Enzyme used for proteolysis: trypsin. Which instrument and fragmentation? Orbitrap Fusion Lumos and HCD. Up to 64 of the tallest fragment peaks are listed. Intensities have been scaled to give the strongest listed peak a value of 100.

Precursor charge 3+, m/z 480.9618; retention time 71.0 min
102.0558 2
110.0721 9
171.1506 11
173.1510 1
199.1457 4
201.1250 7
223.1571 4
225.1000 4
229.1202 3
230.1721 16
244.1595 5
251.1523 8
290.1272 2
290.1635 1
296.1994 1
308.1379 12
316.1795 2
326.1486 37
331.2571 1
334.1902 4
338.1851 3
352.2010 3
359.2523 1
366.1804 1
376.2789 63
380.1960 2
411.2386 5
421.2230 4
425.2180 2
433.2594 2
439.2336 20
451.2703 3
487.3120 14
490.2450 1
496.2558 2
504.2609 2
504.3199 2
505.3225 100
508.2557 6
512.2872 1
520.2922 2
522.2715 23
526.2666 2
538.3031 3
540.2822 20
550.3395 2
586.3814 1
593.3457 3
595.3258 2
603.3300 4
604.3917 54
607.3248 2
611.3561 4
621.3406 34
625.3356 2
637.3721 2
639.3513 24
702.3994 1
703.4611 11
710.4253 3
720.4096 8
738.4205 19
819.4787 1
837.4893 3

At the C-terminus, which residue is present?
It is lysine (K).

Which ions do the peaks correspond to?
376.28: y1
505.32: y2
604.39: y3
703.46: y4
326.15: b3
439.23: b4
540.28: b5
639.35: b6
738.42: b7
837.49: b8
359.25: y1-NH3
487.31: y2-H2O
244.16: y2-H2O(2+)
586.38: y3-H2O
308.14: b3-H2O
421.22: b4-H2O
522.27: b5-H2O
621.34: b6-H2O
720.41: b7-H2O
819.48: b8-H2O
411.24: a4
512.29: a5
611.36: a6
710.43: a7
171.15: int(VV-CO)
199.15: int(VV)
201.13: int(TV)
223.16: int(HI-CO)
225.10: int(SH)
229.12: int(VE)
251.15: int(HI)
334.19: int(HIT-H2O)
338.19: int(SHI)
352.20: int(HIT)
451.27: int(HITV)
102.06: imm(E)
110.07: imm(H)
230.17: cleaved tag

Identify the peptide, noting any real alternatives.
TSHITVVVVEK(+229.16)
Confidence: 99%

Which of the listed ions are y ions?
y1, y2, y3 and y4.

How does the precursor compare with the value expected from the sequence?
The m/z should be 480.9590 in theory, so the error is +5.9 ppm.

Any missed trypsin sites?
The peptide contains none.